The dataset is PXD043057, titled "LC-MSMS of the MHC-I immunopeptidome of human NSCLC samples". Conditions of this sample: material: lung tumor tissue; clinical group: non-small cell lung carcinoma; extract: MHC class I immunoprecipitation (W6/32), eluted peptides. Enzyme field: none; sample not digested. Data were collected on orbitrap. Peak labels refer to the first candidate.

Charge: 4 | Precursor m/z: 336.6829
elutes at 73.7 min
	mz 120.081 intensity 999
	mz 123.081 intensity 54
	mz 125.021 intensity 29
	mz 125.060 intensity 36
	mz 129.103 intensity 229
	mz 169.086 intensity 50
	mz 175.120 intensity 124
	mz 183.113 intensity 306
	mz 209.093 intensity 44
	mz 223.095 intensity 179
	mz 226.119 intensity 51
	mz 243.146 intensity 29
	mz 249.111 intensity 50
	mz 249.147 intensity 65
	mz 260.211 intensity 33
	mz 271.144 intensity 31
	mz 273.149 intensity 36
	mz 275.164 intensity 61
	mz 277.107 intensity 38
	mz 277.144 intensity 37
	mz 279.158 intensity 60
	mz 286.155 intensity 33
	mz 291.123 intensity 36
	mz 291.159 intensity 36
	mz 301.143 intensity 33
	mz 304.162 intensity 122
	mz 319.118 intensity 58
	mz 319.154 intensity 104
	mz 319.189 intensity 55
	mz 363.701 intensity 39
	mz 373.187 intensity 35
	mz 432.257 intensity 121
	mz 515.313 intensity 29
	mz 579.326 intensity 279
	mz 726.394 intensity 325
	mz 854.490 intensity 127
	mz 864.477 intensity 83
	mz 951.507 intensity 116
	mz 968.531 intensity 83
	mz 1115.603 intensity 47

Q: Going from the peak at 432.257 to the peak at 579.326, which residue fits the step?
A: A difference of 147.069 is observed; it matches phenylalanine (F), residue mass 147.068.

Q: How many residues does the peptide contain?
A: The peptide has 10 residues.

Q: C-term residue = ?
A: Arginine, i.e. R.

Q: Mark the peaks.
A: 175.120 y1, 304.162 y2, 432.257 y3, 579.326 y4, 726.394 y5, 363.701 y5^2, 854.490 y6, 968.531 y7, 1115.603 y8, 286.155 y2-H2O, 951.507 y7-NH3, 243.146 internal NK, 120.081 immonium F

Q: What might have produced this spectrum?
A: EVFNKFFKER (confident)

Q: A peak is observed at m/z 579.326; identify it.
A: m/z 579.326 is assigned as y4, that is, the last 4 residues (FKER), charge 1+.